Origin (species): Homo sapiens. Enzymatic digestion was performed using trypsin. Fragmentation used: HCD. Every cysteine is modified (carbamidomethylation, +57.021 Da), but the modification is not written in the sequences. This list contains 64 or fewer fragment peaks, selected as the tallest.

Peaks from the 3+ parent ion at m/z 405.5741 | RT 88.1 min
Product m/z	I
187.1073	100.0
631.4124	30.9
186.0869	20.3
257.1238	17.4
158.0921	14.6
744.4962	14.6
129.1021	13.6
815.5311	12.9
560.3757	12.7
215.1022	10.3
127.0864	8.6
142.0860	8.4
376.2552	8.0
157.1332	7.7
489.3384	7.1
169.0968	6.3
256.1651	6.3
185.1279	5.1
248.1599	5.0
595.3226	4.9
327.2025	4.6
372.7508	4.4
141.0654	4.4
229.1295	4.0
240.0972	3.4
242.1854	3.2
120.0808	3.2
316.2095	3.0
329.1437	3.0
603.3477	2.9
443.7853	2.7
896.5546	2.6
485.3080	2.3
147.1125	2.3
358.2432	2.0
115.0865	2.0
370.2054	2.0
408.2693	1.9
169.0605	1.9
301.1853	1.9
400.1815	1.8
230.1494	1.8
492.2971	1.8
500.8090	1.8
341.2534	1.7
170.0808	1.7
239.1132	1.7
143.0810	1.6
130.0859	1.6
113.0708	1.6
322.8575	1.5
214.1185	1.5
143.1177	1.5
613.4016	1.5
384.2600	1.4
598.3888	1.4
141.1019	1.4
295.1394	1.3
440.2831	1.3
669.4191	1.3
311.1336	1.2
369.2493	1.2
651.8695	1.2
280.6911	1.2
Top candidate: DVNAAIAAIKTK, near certain, 99%
Modifications: none; Elemental formula: C53H95N15O17; Monoisotopic mass: 1213.7030 Da; Intensity explained: 82%; Cleavages seen: 10 of 11; Protein: Tubulin alpha-4A chain (TUBA4A, P68366); Position in protein: 327-338; Measured neutral mass: 1213.700 Da
Identified fragments: 147.1125 = y1 +K; 248.1599 = y2 +T; 376.2552 = y3 +K; 489.3384 = y4 +I; 560.3757 = y5 +A; 280.6911 = y5^2; 631.4124 = y6 +A; 316.2095 = y6^2; 744.4962 = y7 +I; 372.7508 = y7^2; 815.5311 = y8 +A; 408.2693 = y8^2; 443.7853 = y9^2 +A; 500.8090 = y10^2 +N; 215.1022 = b2 +DV; 329.1437 = b3 +N; 400.1815 = b4 +A; 129.1021 = y1-H2O; 130.0859 = y1-NH3; 230.1494 = y2-H2O; 358.2432 = y3-H2O; 613.4016 = y6-H2O; 492.2971 = y10-NH3^2; 311.1336 = b3-H2O; 187.1073 = a2; 115.0865 = internal AA-CO; 143.0810 = internal AA; 157.1332 = internal AI-CO; 158.0921 = internal NA-CO; 185.1279 = internal AI; 186.0869 = internal NA; 214.1185 = internal VN; 242.1854 = internal IK; 256.1651 = internal AAI; 257.1238 = internal NAA; 327.2025 = internal AAIA; 369.2493 = internal IAAI; 370.2054 = internal NAAI; 384.2600 = internal AAIK